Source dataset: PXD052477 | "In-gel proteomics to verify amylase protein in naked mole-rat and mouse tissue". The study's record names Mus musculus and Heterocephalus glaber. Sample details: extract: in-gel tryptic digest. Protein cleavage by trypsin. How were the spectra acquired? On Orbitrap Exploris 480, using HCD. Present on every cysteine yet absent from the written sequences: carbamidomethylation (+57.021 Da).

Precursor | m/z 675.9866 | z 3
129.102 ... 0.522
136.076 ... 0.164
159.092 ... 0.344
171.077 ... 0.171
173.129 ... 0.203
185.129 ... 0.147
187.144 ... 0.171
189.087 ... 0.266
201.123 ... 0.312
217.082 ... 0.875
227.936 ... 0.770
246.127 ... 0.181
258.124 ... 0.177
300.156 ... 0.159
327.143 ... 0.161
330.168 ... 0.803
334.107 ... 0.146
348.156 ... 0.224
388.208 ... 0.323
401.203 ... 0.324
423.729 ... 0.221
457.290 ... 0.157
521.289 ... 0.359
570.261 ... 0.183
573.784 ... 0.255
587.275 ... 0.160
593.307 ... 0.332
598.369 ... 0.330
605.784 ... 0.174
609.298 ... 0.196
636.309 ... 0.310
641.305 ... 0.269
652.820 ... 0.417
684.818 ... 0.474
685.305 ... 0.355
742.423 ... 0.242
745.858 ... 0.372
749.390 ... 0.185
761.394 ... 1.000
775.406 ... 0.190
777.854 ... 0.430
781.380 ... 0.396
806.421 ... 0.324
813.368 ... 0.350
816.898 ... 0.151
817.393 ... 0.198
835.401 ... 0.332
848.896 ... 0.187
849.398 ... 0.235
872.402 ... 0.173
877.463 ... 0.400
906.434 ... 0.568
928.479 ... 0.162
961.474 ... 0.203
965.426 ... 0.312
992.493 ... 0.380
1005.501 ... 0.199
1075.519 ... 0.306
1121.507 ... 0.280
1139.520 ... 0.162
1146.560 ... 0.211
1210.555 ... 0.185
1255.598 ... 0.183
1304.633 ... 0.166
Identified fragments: 521.289 (y4) | 636.309 (y5) | 749.390 (y6) | 806.421 (y7) | 877.463 (y8) | 992.493 (y9) | 1139.520 (y10) | 570.261 (y10 2+) | 1210.555 (y11) | 605.784 (y11 2+) | 641.305 (y12 2+) | 684.818 (y13 2+) | 777.854 (y14 2+) | 813.368 (y15 2+) | 848.896 (y16 2+) | 217.082 (b2) | 330.168 (b3) | 401.203 (b4) | 129.102 (y1-H2O) | 457.290 (y4-CH4SO) | 742.423 (y7-CH4SO) | 1075.519 (y10-CH4SO) | 1121.507 (y10-H2O) | 1146.560 (y11-CH4SO) | 573.784 (y11-CH4SO 2+) | 609.298 (y12-CH4SO 2+) | 1304.633 (y13-CH4SO) | 652.820 (y13-CH4SO 2+) | 745.858 (y14-CH4SO 2+) | 781.380 (y15-CH4SO 2+) | 816.898 (y16-CH4SO 2+) | 189.087 (a2) | 300.156 (internal DLA) | 334.107 (internal AM[Oxidation]D) | 159.092 (imm W) | 817.393 (y16-CH4SO 2+ 13C) | 849.398 (y16 2+ 13C)
Peptide call: TDLAAWSAAM[Oxidation]DAGLDAM[Oxidation]RK (99%)
Chemical formula: C84H136N24O30S2
Precursor mass error: +4.1 ppm
Share of listed intensity explained: 60%
Cleavages seen: 14 of 18
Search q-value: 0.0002
Source protein: Triokinase/FMN cyclase (Tkfc, A0AAX6QS14)
Species: Heterocephalus glaber
Precursor neutral mass: 2024.938 Da